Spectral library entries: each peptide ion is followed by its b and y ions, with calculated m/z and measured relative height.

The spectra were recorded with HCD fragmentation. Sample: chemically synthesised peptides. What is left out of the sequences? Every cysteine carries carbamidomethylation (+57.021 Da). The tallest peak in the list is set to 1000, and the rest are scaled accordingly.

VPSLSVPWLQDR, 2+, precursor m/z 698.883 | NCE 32
175.119 [70][y1] 197.128 [80][b2] 284.160 [70][b3]
290.146 [10][y2] 397.245 [40][b4] 407.714 [40][y6^2+]
418.204 [30][y3] 484.277 [90][b5] 531.289 [30][y4]
583.345 [20][b6] 649.349 [60][y11^2+] 717.368 [30][y5]
814.421 [1000][y6] 913.489 [120][y7] 1000.521 [270][y8]
1113.605 [80][y9] 1200.637 [220][y10] 1297.690 [30][y11]

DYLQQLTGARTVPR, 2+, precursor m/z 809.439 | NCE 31
175.119 [140][y1] 272.172 [210][y2] 279.098 [220][b2]
371.240 [60][y3] 392.182 [110][b3] 429.251 [30][y8^2+]
472.288 [70][y4] 485.793 [30][y9^2+] 520.240 [30][b4]
549.823 [20][y10^2+] 613.852 [60][y11^2+] 648.299 [50][b5]
670.394 [70][y12^2+] 751.926 [1000][y13^2+] 756.448 [110][y7]
761.383 [30][b6] 857.495 [40][y8] 970.579 [20][y9]
1098.638 [20][y10] 1146.590 [20][b10] 1346.706 [70][b12]

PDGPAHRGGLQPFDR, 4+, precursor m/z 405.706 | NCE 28
175.119 [210][y1] 213.087 [70][b2] 267.637 [240][y4^2+]
270.108 [70][b3] 282.472 [50][b9^3+] 290.146 [150][y2]
320.167 [60][b10^3+] 362.853 [90][b11^3+] 366.183 [20][b7^2+]
367.161 [10][b4] 394.694 [10][b8^2+] 423.204 [270][b9^2+]
437.214 [330][y3] 445.230 [50][y8^2+] 469.913 [10][y13^3+]
479.746 [470][b10^2+] 534.267 [1000][y4] 543.776 [120][b11^2+]
575.257 [10][b6] 591.810 [20][y10^2+] 592.302 [20][b12^2+]
845.401 [30][b9] 958.485 [20][b10]

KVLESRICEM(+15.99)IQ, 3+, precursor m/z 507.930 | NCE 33
147.076 [1000][y1] 228.171 [40][b2] 260.160 [110][y2]
341.255 [20][b3] 357.219 [30][b6^2+] 413.761 [40][b7^2+]
470.297 [20][b4] 493.776 [150][b8^2+] 526.747 [10][y8^2+]
558.298 [430][b9^2+] 631.815 [660][b10^2+] 688.357 [80][b11^2+]
713.430 [20][b6] 826.515 [10][b7] 1052.486 [20][y8]
1115.588 [20][b9] 1262.623 [20][b10]

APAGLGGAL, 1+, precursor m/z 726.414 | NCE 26
169.097 [90][b2] 203.139 [20][y2] 240.134 [30][b3]
260.160 [10][y3] 297.156 [130][b4] 317.182 [50][y4]
410.240 [660][b5] 430.266 [90][y5] 467.261 [320][b6]
487.287 [250][y6] 524.283 [390][b7] 558.325 [110][y7]
595.320 [1000][b8] 655.377 [300][y8]